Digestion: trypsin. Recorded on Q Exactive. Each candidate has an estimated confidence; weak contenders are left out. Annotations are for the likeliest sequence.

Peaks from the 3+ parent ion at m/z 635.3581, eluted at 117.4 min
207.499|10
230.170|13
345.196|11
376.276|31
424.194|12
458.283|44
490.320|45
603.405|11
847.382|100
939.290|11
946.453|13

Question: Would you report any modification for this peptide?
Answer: Affirmative: a TMT 6/10/11-plex tag on the N-terminus, carbamidomethylation on C3 and a TMT 6/10/11-plex tag on K12.

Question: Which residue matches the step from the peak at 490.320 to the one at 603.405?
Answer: A difference of 113.085 is observed; it matches leucine or isoleucine (L/I), residue mass 113.084.

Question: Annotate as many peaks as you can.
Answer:
230.170 whole tag
345.196 b1+
376.276 y1+
458.283 b2+
490.320 y2+
603.405 y3+
847.382 b5+
946.453 b6+

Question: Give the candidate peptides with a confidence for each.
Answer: {"(+229.16)-DIC(+57.02)NDVLELLNK(+229.16)": "90%"}

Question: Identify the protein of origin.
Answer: 14-3-3 protein theta (ywhaqb, Q803M8), residues 92 to 103.